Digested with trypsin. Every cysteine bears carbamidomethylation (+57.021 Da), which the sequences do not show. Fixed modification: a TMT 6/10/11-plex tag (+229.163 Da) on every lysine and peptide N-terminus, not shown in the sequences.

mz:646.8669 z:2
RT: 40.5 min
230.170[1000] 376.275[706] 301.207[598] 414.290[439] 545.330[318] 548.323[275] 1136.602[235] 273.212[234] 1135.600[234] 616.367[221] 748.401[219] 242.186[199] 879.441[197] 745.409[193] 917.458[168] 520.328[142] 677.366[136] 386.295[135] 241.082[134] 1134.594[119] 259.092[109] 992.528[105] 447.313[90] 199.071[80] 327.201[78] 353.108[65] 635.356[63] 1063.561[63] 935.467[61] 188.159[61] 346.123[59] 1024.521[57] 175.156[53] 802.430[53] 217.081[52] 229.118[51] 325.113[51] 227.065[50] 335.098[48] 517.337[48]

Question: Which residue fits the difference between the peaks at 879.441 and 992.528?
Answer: The spacing comes out at 113.087. That corresponds to leucine or isoleucine (L/I), residue mass 113.084.

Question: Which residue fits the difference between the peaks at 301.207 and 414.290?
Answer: The gap is 113.083, which matches leucine or isoleucine (L/I), residue mass 113.084.

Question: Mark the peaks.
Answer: [(376.28, "y1"), (548.32, "y3"), (677.37, "y4"), (748.40, "y5"), (879.44, "y6"), (992.53, "y7"), (301.21, "b1"), (414.29, "b2"), (545.33, "b3"), (616.37, "b4"), (745.41, "b5"), (802.43, "b6"), (917.46, "b7"), (273.21, "a1"), (386.30, "a2"), (517.34, "a3"), (230.17, "tag ion")]

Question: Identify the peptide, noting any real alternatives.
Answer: ALMAEGDK, 99%

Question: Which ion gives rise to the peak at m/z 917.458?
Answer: The peak at m/z 917.458 is assigned to b7, which represents the first 7 residues (ALMAEGD), charge 1+.

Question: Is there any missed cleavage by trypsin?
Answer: None.